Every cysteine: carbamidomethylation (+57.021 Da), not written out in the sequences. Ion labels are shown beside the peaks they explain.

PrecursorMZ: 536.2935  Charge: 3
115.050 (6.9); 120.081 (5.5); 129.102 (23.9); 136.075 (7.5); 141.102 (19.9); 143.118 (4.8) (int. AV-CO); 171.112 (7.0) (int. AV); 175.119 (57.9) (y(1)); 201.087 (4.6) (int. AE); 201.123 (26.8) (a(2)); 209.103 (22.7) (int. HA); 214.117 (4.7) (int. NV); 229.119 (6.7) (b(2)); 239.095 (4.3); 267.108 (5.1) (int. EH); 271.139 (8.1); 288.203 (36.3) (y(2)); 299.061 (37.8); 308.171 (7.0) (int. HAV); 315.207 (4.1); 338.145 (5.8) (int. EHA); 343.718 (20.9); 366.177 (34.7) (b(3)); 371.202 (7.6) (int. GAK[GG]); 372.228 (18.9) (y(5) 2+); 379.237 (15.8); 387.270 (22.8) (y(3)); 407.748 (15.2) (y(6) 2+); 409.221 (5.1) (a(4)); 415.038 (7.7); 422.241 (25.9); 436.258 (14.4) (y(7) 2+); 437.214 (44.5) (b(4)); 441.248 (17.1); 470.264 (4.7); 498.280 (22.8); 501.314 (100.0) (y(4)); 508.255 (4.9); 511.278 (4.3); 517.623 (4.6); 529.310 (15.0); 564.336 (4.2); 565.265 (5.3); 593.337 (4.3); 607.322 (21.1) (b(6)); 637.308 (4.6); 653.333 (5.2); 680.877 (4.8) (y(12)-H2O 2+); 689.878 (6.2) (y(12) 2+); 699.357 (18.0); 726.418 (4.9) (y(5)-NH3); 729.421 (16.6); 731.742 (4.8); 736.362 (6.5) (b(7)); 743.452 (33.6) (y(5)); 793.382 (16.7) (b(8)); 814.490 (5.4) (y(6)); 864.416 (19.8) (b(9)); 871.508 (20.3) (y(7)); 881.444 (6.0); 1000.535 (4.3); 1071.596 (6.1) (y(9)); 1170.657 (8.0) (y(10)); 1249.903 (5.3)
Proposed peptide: VEHAVAEGAK[GG]NVLR (confident, 99%)
Matched intensity: 64% | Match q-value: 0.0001 | Protein's organism: Mus musculus | Order not fixed by the main ion series: V1-E2

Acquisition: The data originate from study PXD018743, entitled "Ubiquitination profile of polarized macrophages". The material is from Mus musculus. The sample: material: macrophages; treatment: interleukin-4; extract: K-ε-GG ubiquitin remnant peptide enrichment. Digestion was done with trypsin. The fragmentation method was HCD, and the measurements were made on Q Exactive.